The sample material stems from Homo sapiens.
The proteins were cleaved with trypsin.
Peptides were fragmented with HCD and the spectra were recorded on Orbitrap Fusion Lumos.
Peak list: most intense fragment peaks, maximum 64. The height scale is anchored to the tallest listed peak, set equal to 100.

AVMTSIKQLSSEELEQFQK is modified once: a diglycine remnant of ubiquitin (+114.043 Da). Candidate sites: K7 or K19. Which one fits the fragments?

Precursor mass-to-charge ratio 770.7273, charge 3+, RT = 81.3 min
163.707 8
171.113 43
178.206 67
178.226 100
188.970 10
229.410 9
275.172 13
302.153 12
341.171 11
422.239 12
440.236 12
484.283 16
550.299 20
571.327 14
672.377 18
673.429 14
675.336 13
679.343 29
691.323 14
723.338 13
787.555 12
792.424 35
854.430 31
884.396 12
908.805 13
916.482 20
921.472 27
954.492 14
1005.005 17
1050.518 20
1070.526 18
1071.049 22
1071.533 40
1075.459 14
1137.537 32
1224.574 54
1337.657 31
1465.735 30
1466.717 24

It sits on K7: AVMTSIK[GG]QLSSEELEQFQK. K7 accounts for y6 at 792.424, y9 at 1137.537 and y10 at 1224.574, which K19 cannot do.

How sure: firm
Annotated peaks: {"171.113": "b2", "275.172": "y2", "302.153": "b3", "422.239": "y3", "550.299": "y4", "679.343": "y5", "792.424": "y6", "854.430": "y13 2+", "921.472": "y7", "954.492": "y15 2+", "1005.005": "y16 2+", "1050.518": "y8", "1070.526": "y17 2+", "1137.537": "y9", "1224.574": "y10", "1337.657": "y11"}